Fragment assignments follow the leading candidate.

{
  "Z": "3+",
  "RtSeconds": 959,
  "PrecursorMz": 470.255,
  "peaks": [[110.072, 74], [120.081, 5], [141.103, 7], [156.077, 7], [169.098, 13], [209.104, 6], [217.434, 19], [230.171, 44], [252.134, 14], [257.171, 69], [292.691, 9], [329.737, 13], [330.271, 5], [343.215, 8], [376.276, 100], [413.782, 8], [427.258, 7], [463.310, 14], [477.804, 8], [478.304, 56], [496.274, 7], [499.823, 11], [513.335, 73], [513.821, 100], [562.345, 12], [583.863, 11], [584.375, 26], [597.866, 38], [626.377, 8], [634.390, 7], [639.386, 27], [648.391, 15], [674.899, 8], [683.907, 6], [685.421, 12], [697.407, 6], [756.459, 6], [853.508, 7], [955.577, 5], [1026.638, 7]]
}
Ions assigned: {"376.276": "y1", "463.310": "y2", "697.407": "y4", "496.274": "b2", "110.072": "Imm-H", "120.081": "Imm-F", "230.171": "tag ion"}
Sequence: [TMT6plex]-EHSESFSK[TMT6plex] (99%)
Monoisotopic mass: 1407.7400 Da
Source protein: Serine/threonine-protein kinase MRCK beta (Cdc42bpb, Q7TT49)
Protein's organism: Rattus norvegicus
Precursor neutral mass: 1407.743 Da
Residues whose order the peaks leave open: E1-H2, S3-E4, S5-F6

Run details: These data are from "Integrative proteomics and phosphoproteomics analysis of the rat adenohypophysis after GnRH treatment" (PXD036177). The sample under study is from Rattus norvegicus. The sample: material: adenohypophysis; multiplexed conditions: negative control and GnRH (gonadorelin) treated. The enzyme used for digestion was trypsin. The peptide ions were fragmented by HCD; the mass spectrometer was Q Exactive HF.